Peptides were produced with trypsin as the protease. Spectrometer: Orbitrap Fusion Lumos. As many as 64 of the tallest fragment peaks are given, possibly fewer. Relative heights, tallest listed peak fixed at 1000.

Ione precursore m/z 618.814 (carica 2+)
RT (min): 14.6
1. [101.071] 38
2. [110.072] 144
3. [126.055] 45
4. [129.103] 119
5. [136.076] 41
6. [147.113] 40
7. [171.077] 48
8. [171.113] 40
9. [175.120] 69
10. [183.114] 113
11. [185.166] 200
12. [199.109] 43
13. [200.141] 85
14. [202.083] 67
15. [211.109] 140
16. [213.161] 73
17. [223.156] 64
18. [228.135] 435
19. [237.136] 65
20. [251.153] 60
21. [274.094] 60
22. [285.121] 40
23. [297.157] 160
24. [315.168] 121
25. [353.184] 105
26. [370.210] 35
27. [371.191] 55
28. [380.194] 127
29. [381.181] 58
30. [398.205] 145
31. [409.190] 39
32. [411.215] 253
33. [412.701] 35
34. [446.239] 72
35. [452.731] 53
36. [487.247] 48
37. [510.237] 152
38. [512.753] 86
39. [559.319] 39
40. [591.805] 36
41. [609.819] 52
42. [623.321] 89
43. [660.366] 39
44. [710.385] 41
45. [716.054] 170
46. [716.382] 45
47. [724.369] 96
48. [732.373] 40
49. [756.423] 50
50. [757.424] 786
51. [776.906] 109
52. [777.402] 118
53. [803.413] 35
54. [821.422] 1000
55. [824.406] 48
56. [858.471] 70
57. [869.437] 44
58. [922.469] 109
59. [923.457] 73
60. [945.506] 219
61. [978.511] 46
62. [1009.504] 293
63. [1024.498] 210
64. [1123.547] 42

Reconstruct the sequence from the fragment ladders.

The precursor m/z of 618.814 at charge 2+ translates to a neutral mass of 1235.613 Da.

Stepping through the y ions from the C-terminus, beginning from water plus a proton (19.018):
y1 175.120: +156.102 = R
y3 409.190: +234.070 = perhaps M(+15.99) + S (order unknown)
y4 510.237: +101.047 = T
y5 623.321: +113.084 = L/I
y6 724.369: +101.048 = T
y7 821.422: +97.053 = P
y8 922.469: +101.047 = T
y9 1009.504: +87.035 = S
y10 1123.547: +114.043 = N
From the final y ion to the full peptide (MH+): 113.07 = L/I

Take a proton (1.007) as the start and read the b series from the N-terminus:
b2 228.135: +227.128 = perhaps A + R, or L/I + N, or Q + V (order unknown)
b3 315.168: +87.033 = S

From these steps alone: LNSTPTLT<gap 234.070>R. Each L may be isoleucine.

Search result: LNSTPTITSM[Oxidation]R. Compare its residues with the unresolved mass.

SM[Oxidation] accounts for the 234.070 gap (calc. 234.067).
Peptide mass: 1235.618 Da (calculated).

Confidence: very strong
Ions assigned: 175.120 y1, 409.190 y3, 510.237 y4, 623.321 y5, 724.369 y6, 821.422 y7, 411.215 y7²⁺, 922.469 y8, 1009.504 y9, 1123.547 y10, 228.135 b2, 315.168 b3, 446.239 y4-CH4SO, 559.319 y5-CH4SO, 757.424 y7-CH4SO, 803.413 y7-H2O, 858.471 y8-CH4SO, 452.731 y8-H2O²⁺, 945.506 y9-CH4SO, 211.109 b2-NH3, 297.157 b3-H2O, 398.205 b4-H2O, 200.141 a2, 609.819 parent-H2O²⁺, 171.113 int. TP-CO, 199.109 int. TP, 202.083 int. NS